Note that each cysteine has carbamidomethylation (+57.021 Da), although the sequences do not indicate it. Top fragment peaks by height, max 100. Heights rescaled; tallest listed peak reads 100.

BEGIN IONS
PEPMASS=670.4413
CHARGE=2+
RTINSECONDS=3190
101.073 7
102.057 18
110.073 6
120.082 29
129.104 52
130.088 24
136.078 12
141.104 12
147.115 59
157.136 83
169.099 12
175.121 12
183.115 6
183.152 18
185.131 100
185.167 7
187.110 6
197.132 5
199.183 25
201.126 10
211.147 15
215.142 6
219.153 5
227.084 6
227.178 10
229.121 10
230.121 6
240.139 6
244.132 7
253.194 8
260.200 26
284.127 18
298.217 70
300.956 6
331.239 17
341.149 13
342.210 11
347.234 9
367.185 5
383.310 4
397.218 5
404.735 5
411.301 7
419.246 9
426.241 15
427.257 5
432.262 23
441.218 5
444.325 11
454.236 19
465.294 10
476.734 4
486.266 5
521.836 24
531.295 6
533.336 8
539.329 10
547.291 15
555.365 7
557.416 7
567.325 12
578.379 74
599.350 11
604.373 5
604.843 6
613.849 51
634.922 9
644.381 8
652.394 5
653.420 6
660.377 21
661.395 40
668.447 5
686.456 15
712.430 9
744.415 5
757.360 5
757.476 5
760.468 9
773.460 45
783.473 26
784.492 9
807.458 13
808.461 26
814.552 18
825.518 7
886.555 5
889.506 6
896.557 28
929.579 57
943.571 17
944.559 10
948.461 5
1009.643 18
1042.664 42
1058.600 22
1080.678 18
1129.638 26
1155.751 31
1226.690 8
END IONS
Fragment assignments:
m/z 185.13: b2
m/z 157.14: a2
m/z 578.38: y10++
m/z 298.22: b3
m/z 147.12: y1
m/z 929.58: y8
m/z 129.10: y1-H2O
m/z 1042.66: y9
m/z 1155.75: y10
m/z 896.56: b8
m/z 260.20: y2
m/z 783.47: b7
m/z 199.18: int. IL-CO
m/z 130.09: y1-NH3
m/z 521.84: y9++
m/z 102.06: Imm-E
m/z 814.55: y7
m/z 1080.68: b10
m/z 1009.64: b9
m/z 331.24: y3
m/z 686.46: y6
m/z 444.33: y4
m/z 342.21: int. LID
m/z 229.12: int. ID
m/z 465.29: y8++
m/z 201.13: int. ID-CO
m/z 227.18: int. IL
m/z 634.92: y11++
m/z 557.42: y5
m/z 244.13: int. DK
m/z 411.30: b4
m/z 486.27: int. IDKE
m/z 668.45: y6-H2O
m/z 383.31: a4
Proposed peptides:
  AILIDKEILAIK	very strong
Modified residues: none
Elemental formula: C63H114N14O17
Calculated monoisotopic mass: 1338.8486 Da
Precursor error: +14.5 ppm
Matched intensity: 55%
From protein: 16S rRNA (Guanine(966)-N(2))-methyltransferase RsmD (rsmD, A0AAW9K7Z3)
Residues: 81-92
Measured neutral mass: 1338.868 Da
Stretches of unproven order: none

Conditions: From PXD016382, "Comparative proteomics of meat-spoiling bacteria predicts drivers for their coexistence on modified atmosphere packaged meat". Sample conditions: material: bacterial cells; medium: meat simulation medium; time: exponential growth phase. The digestion used trypsin. Peptides were fragmented with HCD and the spectra were recorded on Q Exactive HF-X.